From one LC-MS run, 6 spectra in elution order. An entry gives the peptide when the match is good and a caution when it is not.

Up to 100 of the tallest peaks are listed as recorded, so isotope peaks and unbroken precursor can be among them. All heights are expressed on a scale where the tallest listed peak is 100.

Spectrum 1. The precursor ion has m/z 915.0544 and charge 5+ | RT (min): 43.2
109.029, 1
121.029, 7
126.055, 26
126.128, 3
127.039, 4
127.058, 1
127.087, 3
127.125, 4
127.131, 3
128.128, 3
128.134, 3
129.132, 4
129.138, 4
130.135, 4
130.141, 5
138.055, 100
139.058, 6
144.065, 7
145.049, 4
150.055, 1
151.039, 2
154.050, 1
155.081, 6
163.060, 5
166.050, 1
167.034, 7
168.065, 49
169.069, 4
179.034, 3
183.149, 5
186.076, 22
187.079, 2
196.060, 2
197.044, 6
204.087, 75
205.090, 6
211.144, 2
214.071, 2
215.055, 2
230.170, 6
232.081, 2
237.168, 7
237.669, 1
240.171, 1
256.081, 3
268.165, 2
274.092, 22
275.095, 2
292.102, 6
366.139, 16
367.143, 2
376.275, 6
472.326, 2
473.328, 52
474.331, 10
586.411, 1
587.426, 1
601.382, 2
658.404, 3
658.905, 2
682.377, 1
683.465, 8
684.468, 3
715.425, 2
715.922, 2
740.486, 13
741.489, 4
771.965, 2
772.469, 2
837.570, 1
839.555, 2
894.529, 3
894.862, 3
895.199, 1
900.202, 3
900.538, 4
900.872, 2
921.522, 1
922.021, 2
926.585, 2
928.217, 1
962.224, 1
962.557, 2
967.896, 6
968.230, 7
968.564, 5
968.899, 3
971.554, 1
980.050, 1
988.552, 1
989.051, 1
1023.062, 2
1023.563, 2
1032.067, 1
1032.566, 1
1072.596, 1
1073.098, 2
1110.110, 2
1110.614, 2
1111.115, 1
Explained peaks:
y1 +K[TMT6plex]	376.28
y2 +P	473.33
y2^2	237.17
y3 +L	586.41
y4 +P	683.47
y5 +G	740.49
y6 +V	839.56
y7 +S	926.59
b1 +[TMT6plex]-K[TMT6plex]	587.43
b3 +LH	837.57
b6^2 +INH	601.38
b7^2 +N	658.40
b8^2 +N	715.43
b9^2 +L	771.97
b12-H2O^2	921.52
b13-NH3^2	971.55
HexNAc fragment oxonium	138.06
HexNAc fragment oxonium	144.07
HexNAc-2H2O oxonium	168.07
HexNAc-H2O oxonium	186.08
HexNAc oxonium	204.09
NeuAc-H2O oxonium	274.09
NeuAc oxonium	292.10
HexHexNAc oxonium	366.14
Y0^3	900.20
Y1^3	967.90
GP-CO internal	127.09
GP internal	155.08
PL-CO internal	183.15
PL internal	211.14
GPL internal	268.17
cleaved tag	230.17
reporter	126.13
reporter	127.13
reporter	127.13
reporter	128.13
reporter	128.13
reporter	129.13
reporter	129.14
reporter	130.14
reporter	130.14
HexNAc fragment oxonium M+1	139.06
HexNAc-2H2O oxonium M+1	169.07
HexNAc-H2O oxonium M+1	187.08
HexNAc oxonium M+1	205.09
y2^2 M+1	237.67
NeuAc-H2O oxonium M+1	275.10
HexHexNAc oxonium M+1	367.14
y2 M+1	474.33
b7^2 M+1	658.91
y4 M+1	684.47
b8^2 M+1	715.92
y5 M+1	741.49
b9^2 M+1	772.47
Y0^3 M+1	900.54
Y0^3 M+2	900.87
b12-H2O^2 M+1	922.02
Y1^3 M+1	968.23
Y1^3 M+2	968.56
Y1^3 M+3	968.90
Hits:
1. [TMT6plex]-K[TMT6plex]LHINHNN[Glycan:HexNAc3Hex6NeuAc1]LTESVGPLPK[TMT6plex]: 90%
Elemental formula: C184[13C]12H323N34[15N]3O85; Calculated mass: 4570.2403 Da; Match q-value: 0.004

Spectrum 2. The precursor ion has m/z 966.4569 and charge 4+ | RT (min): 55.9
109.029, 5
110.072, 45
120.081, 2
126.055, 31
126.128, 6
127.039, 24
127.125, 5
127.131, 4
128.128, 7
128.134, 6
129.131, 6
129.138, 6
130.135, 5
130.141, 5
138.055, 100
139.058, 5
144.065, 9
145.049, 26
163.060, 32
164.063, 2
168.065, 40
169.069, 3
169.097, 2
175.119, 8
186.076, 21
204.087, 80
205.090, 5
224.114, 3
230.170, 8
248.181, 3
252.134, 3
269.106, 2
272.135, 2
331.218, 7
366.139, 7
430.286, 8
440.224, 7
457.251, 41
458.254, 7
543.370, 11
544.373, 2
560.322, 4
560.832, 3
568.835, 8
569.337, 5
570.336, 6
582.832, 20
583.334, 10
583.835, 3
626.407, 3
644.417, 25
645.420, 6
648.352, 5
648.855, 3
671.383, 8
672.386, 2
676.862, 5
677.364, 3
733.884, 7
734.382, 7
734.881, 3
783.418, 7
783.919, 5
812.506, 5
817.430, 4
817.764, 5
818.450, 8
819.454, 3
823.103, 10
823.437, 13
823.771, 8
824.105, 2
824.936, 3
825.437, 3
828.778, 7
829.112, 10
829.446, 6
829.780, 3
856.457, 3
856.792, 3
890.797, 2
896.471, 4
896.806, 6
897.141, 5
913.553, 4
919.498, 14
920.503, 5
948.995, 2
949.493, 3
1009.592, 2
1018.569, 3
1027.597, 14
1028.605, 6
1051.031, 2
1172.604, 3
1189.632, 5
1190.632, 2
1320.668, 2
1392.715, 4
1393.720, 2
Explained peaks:
y1 +R	175.12
y4 +PAN	457.25
y5 +I	570.34
y6 +T	671.38
y7 +F	818.45
y8 +T	919.50
y9 +V	1018.57
y11 +GN	1189.63
y12 +M	1320.67
b1 +[TMT6plex]-T	331.22
b2 +V	430.29
b3 +L	543.37
b4 +T	644.42
b6 +PA	812.51
b7 +T	913.55
b8 +N	1027.60
b9^2 +H	582.83
b10^2 +M	648.35
b11^2 +G	676.86
b12^2 +N	733.88
b13^2 +V	783.42
y2-NH3	272.14
y4-NH3	440.22
y11-NH3	1172.60
b4-H2O	626.41
b8-H2O	1009.59
b14-H2O^2	824.94
b16-H2O^2	949.00
HexNAc fragment oxonium	138.06
HexNAc fragment oxonium	144.07
HexNAc-2H2O oxonium	168.07
HexNAc-H2O oxonium	186.08
HexNAc oxonium	204.09
HexHexNAc oxonium	366.14
Y0^3	828.78
Y1^3	896.47
PA internal	169.10
HM internal	269.11
imm(H)	110.07
imm(F)	120.08
cleaved tag	230.17
reporter	126.13
reporter	127.13
reporter	127.13
reporter	128.13
reporter	128.13
reporter	129.13
reporter	129.14
reporter	130.14
reporter	130.14
HexNAc fragment oxonium M+1	139.06
HexNAc-2H2O oxonium M+1	169.07
HexNAc oxonium M+1	205.09
y4 M+1	458.25
b3 M+1	544.37
b9^2 M+1	583.33
b9^2 M+2	583.84
b4 M+1	645.42
b10^2 M+1	648.86
y6 M+1	672.39
b11^2 M+1	677.36
b12^2 M+1	734.38
b12^2 M+2	734.88
b13^2 M+1	783.92
y7 M+1	819.45
b14-H2O^2 M+1	825.44
Y0^3 M+1	829.11
Y0^3 M+2	829.45
Y0^3 M+3	829.78
Y1^3 M+1	896.81
Y1^3 M+2	897.14
y8 M+1	920.50
b16-H2O^2 M+1	949.49
b8 M+1	1028.61
y11 M+1	1190.63
Hits:
1. [TMT6plex]-TVLTPATNHMGN[Glycan:HexNAc2Hex6]VTFTIPANR: 90%
Elemental formula: C158[13C]4H265N32[15N]O72S; Calculated mass: 3861.7915 Da; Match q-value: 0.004

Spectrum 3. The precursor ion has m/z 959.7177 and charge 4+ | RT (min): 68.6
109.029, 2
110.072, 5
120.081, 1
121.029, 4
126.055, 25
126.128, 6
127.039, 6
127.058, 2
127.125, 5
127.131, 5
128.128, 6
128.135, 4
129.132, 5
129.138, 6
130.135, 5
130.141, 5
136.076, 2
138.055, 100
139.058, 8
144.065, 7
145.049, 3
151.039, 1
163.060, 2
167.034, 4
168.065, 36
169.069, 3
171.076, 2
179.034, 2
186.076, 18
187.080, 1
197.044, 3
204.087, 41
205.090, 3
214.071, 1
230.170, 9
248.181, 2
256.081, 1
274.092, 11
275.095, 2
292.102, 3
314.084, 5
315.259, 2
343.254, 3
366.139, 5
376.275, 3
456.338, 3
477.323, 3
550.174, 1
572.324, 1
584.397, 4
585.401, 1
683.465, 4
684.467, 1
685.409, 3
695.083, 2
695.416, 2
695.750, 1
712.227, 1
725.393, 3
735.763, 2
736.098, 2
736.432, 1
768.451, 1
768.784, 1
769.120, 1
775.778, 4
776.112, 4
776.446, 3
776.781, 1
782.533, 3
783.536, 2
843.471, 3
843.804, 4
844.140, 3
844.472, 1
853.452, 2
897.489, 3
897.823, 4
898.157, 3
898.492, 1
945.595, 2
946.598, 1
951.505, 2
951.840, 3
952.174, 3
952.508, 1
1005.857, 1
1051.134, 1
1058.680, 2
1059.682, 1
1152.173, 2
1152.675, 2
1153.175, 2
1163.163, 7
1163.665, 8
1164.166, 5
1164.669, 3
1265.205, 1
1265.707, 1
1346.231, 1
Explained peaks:
y1 +K[TMT6plex]	376.28
y2 +T	477.32
b1 +[TMT6plex]-L	343.25
b2 +L	456.34
b3 +Q	584.40
b4 +V	683.47
b5 +V	782.53
b6 +Y	945.60
b7 +L	1058.68
a1	315.26
HexNAc fragment oxonium	138.06
HexNAc fragment oxonium	144.07
HexNAc-2H2O oxonium	168.07
HexNAc-H2O oxonium	186.08
HexNAc oxonium	204.09
NeuAc-H2O oxonium	274.09
NeuAc oxonium	292.10
HexHexNAc oxonium	366.14
Y1^3	768.45
Y1^2	1152.17
imm(H)	110.07
imm(Y)	136.08
cleaved tag	230.17
reporter	126.13
reporter	127.13
reporter	127.13
reporter	128.13
reporter	128.14
reporter	129.13
reporter	129.14
reporter	130.14
reporter	130.14
HexNAc fragment oxonium M+1	139.06
HexNAc-2H2O oxonium M+1	169.07
HexNAc-H2O oxonium M+1	187.08
HexNAc oxonium M+1	205.09
NeuAc-H2O oxonium M+1	275.10
b3 M+1	585.40
b4 M+1	684.47
Y1^3 M+1	768.78
Y1^3 M+2	769.12
b5 M+1	783.54
b6 M+1	946.60
b7 M+1	1059.68
Y1^2 M+1	1152.68
Y1^2 M+2	1153.18
Hits:
1. [TMT6plex]-LLQVVYLHSNNITK[TMT6plex], glycosylated (about 1736 Da of glycan, composition uncertain): 90%

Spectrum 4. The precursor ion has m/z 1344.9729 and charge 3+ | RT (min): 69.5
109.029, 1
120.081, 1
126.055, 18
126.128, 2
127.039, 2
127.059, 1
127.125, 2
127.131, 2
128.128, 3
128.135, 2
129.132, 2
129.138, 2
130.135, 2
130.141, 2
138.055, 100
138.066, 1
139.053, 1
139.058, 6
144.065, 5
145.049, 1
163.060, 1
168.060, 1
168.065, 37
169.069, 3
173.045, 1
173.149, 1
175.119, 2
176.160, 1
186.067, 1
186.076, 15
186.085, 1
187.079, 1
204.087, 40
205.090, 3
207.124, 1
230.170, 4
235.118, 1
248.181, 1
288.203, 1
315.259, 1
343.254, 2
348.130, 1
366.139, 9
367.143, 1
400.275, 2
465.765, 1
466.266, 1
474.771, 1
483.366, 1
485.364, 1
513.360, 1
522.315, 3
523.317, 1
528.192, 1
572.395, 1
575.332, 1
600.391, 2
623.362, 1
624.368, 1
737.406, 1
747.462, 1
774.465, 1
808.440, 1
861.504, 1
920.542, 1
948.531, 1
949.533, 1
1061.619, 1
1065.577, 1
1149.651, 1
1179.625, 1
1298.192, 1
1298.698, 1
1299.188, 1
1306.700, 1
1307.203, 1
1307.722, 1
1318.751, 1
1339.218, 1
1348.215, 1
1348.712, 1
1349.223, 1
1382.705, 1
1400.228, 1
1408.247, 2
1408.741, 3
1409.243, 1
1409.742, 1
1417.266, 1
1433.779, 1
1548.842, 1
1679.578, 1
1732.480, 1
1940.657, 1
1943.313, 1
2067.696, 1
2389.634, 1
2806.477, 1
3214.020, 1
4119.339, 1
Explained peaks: none made
Hits: no peptide assigned

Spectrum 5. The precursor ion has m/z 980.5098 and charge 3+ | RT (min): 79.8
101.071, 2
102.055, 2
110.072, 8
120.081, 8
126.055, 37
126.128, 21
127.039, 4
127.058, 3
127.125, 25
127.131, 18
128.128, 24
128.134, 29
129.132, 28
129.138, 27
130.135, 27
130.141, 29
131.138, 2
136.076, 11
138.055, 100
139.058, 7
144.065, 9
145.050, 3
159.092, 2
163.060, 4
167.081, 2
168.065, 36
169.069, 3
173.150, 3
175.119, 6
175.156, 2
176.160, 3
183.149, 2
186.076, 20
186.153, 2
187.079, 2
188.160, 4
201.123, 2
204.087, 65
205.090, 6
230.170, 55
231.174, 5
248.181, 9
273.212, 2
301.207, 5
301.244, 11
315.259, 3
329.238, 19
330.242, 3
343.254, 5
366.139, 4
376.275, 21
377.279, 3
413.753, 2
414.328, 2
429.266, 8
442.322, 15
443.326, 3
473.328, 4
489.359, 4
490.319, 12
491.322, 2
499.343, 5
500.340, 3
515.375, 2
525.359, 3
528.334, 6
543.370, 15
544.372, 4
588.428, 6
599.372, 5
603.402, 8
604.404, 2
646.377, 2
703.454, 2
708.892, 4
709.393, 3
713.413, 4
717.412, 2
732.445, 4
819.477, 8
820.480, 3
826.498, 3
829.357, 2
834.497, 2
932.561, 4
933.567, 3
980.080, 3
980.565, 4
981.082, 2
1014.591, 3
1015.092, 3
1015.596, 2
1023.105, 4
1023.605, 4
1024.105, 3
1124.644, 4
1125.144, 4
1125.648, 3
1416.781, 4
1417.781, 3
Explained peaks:
y1 +K[TMT6plex]	376.28
y2 +N	490.32
y3 +L	603.40
y4 +E	732.45
y5 +S	819.48
y6 +L	932.56
b1 +[TMT6plex]-A	301.21
b2 +Q	429.27
b3 +V	528.33
b4 +A	599.37
b5 +N	713.41
b6 +L	826.50
a1	273.21
a3	500.34
HexNAc fragment oxonium	138.06
HexNAc fragment oxonium	144.07
HexNAc-2H2O oxonium	168.07
HexNAc-H2O oxonium	186.08
HexNAc oxonium	204.09
HexHexNAc oxonium	366.14
Y0^2	1023.11
Y1^2	1124.64
LS internal	201.12
imm(Q)	101.07
imm(E)	102.06
cleaved tag	230.17
reporter	126.13
reporter	127.13
reporter	127.13
reporter	128.13
reporter	128.13
reporter	129.13
reporter	129.14
reporter	130.14
reporter	130.14
reporter	131.14
HexNAc fragment oxonium M+1	139.06
HexNAc-2H2O oxonium M+1	169.07
HexNAc-H2O oxonium M+1	187.08
HexNAc oxonium M+1	205.09
cleaved tag M+1	231.17
y1 M+1	377.28
y2 M+1	491.32
y3 M+1	604.40
y5 M+1	820.48
y6 M+1	933.57
Y0^2 M+1	1023.61
Y0^2 M+2	1024.11
Y1^2 M+1	1125.14
Y1^2 M+2	1125.65
Hits:
1. [TMT6plex]-AQVAN[Glycan:HexNAc2Hex3]LSSLLSELNK[TMT6plex] picked at isotope +2: 90%
Elemental formula: C118[13C]8H215N23[15N]2O53; Calculated mass: 2936.5106 Da; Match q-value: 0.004

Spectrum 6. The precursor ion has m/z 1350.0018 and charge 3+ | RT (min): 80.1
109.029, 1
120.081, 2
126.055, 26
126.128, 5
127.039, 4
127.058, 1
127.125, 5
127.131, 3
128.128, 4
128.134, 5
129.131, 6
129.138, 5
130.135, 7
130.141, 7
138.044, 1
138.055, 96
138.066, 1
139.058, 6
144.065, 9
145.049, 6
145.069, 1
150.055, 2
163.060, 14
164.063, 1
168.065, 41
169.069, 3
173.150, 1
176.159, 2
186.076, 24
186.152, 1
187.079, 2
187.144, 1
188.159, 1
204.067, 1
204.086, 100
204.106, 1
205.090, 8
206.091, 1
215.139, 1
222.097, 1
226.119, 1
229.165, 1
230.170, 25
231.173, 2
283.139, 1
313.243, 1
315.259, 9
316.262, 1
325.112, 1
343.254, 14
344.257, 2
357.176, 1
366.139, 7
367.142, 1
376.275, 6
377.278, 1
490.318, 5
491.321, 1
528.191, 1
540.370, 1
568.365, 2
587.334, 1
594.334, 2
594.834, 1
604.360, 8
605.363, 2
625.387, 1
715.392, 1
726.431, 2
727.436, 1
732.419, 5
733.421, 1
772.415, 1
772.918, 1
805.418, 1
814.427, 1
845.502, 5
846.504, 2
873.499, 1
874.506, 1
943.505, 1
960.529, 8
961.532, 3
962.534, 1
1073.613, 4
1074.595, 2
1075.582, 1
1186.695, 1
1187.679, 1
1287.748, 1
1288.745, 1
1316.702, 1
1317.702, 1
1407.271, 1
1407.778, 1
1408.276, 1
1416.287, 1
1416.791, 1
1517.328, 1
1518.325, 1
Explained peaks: none made
Hits: unassigned

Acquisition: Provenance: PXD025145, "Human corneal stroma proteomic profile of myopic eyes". Organism: Homo sapiens. Cross-sectional case-control study comparing the corneal stroma proteome of eyes with low versus high myopia, using lenticules removed during small incision lenticule extraction surgery. Nine eyes per group were pooled into three mixtures per group, labelled with TMT and analysed together in one multiplex split into fractions; key proteins were validated by PRM. Conditions of this sample: run type: fraction series; material: corneal stroma tissue (surgical lenticule); clinical group: myopia; tmt channels: low myopia (3 pools) and high myopia (3 pools); fraction: fraction 14. Proteolysis was carried out with trypsin. MS2 spectra: HCD, acquired on Q Exactive.